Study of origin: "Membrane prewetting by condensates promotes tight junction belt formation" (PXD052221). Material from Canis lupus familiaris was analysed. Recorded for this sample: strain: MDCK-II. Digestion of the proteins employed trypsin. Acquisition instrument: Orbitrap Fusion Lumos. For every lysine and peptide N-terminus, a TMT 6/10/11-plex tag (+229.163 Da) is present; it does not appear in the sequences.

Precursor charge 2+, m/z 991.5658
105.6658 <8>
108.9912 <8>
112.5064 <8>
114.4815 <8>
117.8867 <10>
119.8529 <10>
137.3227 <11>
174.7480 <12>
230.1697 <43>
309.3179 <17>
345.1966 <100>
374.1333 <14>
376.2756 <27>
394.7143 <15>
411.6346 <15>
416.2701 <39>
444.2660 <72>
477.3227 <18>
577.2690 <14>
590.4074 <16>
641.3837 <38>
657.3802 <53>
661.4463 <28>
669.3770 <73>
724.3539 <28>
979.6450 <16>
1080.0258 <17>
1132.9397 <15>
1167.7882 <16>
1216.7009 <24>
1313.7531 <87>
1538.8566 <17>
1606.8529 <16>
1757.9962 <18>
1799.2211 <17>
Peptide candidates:
#1 DVPQPPETEVALTK (confident)
Mods: only the fixed ones; Chemical formula: C83[13C]8H150N18[15N]2O28; Monoisotopic mass: 1981.1138 Da; Bonds covered: 8 of 13; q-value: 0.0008; Protein: Microtubule-associated protein (MAP4, A0A8C0P3H4); Measured neutral mass: 1981.117 Da; Order not fixed by the main ion series: P3-Q4, P6-V10
Fragment matches:
230.1697	whole tag
345.1966	b1+
376.2756	y1+
416.2701	a2+
444.2660	b2+
477.3227	y2+
590.4074	y3+
641.3837	a4+
657.3802	y10++
661.4463	y4+
669.3770	b4+
1216.7009	y9+
1313.7531	y10+
1538.8566	y12+
1606.8529	b13+